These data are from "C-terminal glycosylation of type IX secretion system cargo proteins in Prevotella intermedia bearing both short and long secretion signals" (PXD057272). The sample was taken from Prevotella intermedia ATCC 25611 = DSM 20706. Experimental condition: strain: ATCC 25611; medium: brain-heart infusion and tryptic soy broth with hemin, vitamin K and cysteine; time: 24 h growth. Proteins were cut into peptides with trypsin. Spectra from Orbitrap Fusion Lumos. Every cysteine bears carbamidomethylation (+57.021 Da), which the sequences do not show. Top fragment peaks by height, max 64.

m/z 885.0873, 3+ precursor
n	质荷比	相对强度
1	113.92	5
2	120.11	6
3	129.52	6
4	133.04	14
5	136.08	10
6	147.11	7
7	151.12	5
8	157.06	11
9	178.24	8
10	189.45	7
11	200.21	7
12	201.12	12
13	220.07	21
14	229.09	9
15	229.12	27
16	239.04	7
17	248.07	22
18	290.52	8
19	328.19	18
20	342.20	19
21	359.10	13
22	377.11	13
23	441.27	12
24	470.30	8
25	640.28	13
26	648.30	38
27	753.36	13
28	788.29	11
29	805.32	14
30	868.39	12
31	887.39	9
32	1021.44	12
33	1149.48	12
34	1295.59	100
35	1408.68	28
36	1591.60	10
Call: CSESNNIVEVIIPSDKDLCGFEK
Match probability: 90%
Alternatives: none close
Calculated mass: 2652.2411 Da | Precursor error: -0.4 ppm | Share of listed intensity explained: 76% | Bond coverage: 9 of 22 | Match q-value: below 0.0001 | From protein: DNA topoisomerase II (CTI16_01400, A0A2G8I2W5) | Stretches of unproven order: C1-S2, S4-I7, V8-I11, P13-K16, C19-E22
Peak assignments: 133.04 a1, 147.11 y1, 201.12 internal VE-CO, 220.07 a2, 229.09 internal NN, 229.12 internal VE, 248.07 b2, 328.19 internal VEV, 342.20 internal IVE, 359.10 b3-H2O, 377.11 b3, 441.27 internal IVEV, 640.28 y5, 648.30 y11^2+, 753.36 y6, 788.29 b7-NH3, 805.32 b7, 868.39 y7, 1295.59 y11, 1408.68 y12